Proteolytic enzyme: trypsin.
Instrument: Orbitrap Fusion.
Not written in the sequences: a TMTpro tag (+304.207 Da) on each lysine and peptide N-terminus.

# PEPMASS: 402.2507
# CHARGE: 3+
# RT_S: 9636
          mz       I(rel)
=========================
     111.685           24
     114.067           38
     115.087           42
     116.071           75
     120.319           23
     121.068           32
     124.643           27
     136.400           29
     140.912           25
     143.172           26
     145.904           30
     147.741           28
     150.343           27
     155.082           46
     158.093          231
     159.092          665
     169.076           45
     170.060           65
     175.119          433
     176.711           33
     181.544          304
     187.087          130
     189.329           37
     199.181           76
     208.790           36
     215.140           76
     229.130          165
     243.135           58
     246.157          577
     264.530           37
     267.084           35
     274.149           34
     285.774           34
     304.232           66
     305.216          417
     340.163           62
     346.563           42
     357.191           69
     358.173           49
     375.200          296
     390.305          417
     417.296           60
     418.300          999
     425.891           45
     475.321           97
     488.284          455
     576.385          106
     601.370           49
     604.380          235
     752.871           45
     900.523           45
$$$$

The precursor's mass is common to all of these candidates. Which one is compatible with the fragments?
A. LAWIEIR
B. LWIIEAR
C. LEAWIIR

B. b and y ions with a match: 2 for A, 7 for B and 2 for C.

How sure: 0.99
Interpreted peaks:
- 158.093: y1-NH3+
- 159.092: W immonium
- 175.119: y1+
- 215.140: internal-IE-CO
- 229.130: y2-NH3+
- 243.135: internal-IE
- 246.157: y2+
- 305.216: whole tag
- 357.191: y3-H2O+
- 358.173: y3-NH3+
- 375.200: y3+
- 390.305: a1+
- 418.300: b1+
- 488.284: y4+
- 576.385: a2+
- 601.370: y5+
- 604.380: b2+